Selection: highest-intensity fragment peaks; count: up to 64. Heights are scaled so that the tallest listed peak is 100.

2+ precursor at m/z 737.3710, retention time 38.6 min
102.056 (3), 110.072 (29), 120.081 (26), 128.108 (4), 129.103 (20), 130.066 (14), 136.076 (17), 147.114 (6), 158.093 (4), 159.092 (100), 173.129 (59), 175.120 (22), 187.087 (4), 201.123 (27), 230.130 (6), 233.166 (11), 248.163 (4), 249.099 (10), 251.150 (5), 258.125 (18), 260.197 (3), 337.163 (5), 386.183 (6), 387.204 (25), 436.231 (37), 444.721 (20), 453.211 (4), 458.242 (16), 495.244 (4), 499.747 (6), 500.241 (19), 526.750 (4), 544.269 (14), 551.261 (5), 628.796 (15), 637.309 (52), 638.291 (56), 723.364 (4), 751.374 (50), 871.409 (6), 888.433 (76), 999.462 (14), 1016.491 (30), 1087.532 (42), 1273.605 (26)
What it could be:
1) TVWAQHLSDNFR | 0.99
Mods: none
Theoretical neutral mass: 1472.7161 Da
Intensity explained: 89%
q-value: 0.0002
Observed mass: 1472.727 Da
Residues the ladder does not order: T1-V2, N10-F11
What each peak is: 110.072 -> imm H, 120.081 -> imm F, 158.093 -> y1-NH3, 159.092 -> imm W, 173.129 -> a2, 175.120 -> y1, 201.123 -> b2, 230.130 -> int WA-CO, 251.150 -> int HL, 258.125 -> int WA, 337.163 -> int AQH, 386.183 -> int WAQ, 387.204 -> b3, 436.231 -> y3, 444.721 -> y7++, 453.211 -> int HLSD, 458.242 -> b4, 499.747 -> y8-H2O++, 500.241 -> y8-NH3++, 544.269 -> y9++, 551.261 -> y4, 628.796 -> y10-NH3++, 637.309 -> y10++, 638.291 -> y5, 723.364 -> b6, 751.374 -> y6, 871.409 -> y7-NH3, 888.433 -> y7, 999.462 -> y8-NH3, 1016.491 -> y8, 1087.532 -> y9, 1273.605 -> y10

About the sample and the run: Sample species: Dictyostelium discoideum. The proteins had been digested by trypsin. Instrument and fragmentation method: Q Exactive, HCD.